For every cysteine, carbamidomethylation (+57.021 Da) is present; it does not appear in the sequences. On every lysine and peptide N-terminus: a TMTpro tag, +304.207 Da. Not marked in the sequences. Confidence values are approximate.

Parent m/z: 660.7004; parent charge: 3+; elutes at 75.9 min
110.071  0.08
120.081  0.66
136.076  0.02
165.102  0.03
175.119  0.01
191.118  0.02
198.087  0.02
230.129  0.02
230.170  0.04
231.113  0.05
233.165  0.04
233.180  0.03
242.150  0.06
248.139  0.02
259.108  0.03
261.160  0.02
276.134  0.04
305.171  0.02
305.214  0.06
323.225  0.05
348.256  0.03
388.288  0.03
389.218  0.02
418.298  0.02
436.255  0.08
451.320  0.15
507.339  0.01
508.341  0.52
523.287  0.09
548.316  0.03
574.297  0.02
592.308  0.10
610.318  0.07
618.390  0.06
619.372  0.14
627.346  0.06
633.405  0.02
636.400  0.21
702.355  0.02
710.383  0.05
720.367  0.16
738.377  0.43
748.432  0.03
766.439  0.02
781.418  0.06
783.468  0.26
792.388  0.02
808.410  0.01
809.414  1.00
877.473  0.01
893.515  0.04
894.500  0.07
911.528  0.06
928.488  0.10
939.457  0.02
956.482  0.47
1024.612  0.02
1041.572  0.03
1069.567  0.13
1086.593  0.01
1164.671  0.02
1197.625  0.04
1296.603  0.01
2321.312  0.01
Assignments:
mz,ion
451.32,y1
508.34,y2
636.40,y3
783.47,y4
911.53,y5
1024.61,y6
436.26,b1
523.29,b2
610.32,b3
738.38,b4
809.41,b5
956.48,b6
1069.57,b7
1197.63,b8
618.39,y3-H2O
619.37,y3-NH3
766.44,y4-NH3
894.50,y5-NH3
592.31,b3-H2O
720.37,b4-H2O
792.39,b5-NH3
939.46,b6-NH3
710.38,a4
781.42,a5
928.49,a6
1041.57,a7
233.17,int FL-CO
242.15,int LQ
248.14,int QF-CO
261.16,int FL
276.13,int QF
389.22,int FLQ
120.08,immonium F
305.21,whole tag
First choice: MSSQAFLQFQGK - confident
Calculated monoisotopic mass: 1979.0796 Da | Mass error: -0.1 ppm | Matched intensity: 87% | Backbone bonds with an ion: 11 of 11 | Observed mass: 1979.079 Da

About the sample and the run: Derived from Rattus norvegicus. Experimental condition: material: hippocampus; time: aged (70 weeks old at start); tmt mix: ethanol gavage and water gavage rats; fraction: 5. The proteins were cleaved with trypsin. Source instrument: Q Exactive HF.